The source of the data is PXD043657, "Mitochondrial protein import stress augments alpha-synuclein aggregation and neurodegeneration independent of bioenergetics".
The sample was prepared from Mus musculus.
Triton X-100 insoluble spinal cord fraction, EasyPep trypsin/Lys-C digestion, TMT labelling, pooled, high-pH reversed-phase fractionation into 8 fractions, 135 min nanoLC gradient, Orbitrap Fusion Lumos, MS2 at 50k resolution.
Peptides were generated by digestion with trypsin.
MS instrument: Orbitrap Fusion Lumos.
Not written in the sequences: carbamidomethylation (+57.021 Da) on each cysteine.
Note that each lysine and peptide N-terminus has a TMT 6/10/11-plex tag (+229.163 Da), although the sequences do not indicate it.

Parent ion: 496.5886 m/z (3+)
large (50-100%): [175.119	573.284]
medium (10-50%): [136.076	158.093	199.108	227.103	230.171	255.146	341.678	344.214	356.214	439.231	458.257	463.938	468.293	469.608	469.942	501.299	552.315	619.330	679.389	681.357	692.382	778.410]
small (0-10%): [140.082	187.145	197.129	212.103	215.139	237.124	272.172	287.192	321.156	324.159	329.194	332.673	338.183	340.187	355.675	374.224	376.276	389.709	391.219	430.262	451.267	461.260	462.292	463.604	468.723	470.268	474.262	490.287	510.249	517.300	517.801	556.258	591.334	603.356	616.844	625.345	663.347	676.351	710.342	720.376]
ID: NNDHPEITYR
Confidence: 0.99
Monoisotopic mass: 1486.7367 Da
Error: +4.8 ppm
Matched intensity: 58%
Protein match: Disheveled-associated activator of morphogenesis 1 (Daam1, Q8BPM0)
Position in protein: 20-29
Taxon: Mus musculus
Order taken from the database: none
Fragment ions: {"175.12": "y1", "338.18": "y2", "439.23": "y3", "552.32": "y4", "681.36": "y5", "778.41": "y6", "389.71": "y6²⁺", "344.21": "b1", "458.26": "b2", "573.28": "b3", "710.34": "b4", "355.68": "b4²⁺", "468.72": "b6²⁺", "158.09": "y1-NH3", "321.16": "y2-NH3", "663.35": "y5-H2O", "332.67": "y5-NH3²⁺", "556.26": "b3-NH3", "430.26": "a2", "187.15": "internal IT-CO", "197.13": "internal IT-H2O", "199.11": "internal PE-CO", "215.14": "internal IT", "227.10": "internal PE", "340.19": "internal PEI", "136.08": "immonium Y", "230.17": "intact tag"}